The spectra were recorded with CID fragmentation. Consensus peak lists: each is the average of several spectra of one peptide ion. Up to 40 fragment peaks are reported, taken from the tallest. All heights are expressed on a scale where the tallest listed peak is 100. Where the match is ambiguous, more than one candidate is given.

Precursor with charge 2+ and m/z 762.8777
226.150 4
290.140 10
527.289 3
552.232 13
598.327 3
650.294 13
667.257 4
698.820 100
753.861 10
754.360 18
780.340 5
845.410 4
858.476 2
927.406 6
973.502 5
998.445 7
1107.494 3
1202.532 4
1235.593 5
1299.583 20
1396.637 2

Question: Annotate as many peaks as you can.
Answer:
- y2, 290.140
- y4, 552.232
- y5, 667.257
- y6, 780.340
- y7, 927.406
- y8, 998.445
- y10, 1202.532
- y11, 1299.583
- y11++, 650.294
- y12, 1396.637
- y12++, 698.820
- b2, 226.150
- b5, 527.289
- b6, 598.327
- b8, 858.476
- b9, 973.502
- b11, 1235.593
- precursor-H2O++, 753.861
- precursor-NH3++, 754.360

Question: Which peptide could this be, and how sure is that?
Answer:
1) KPPGFAFIDFDDR [0.99]

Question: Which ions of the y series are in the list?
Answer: y2, y4, y5, y6, y7, y8, y10, y11 and y12.

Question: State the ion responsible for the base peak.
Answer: The signal at m/z 698.820 corresponds to y12++, namely the last 12 residues (PPGFAFIDFDDR), charge 2+.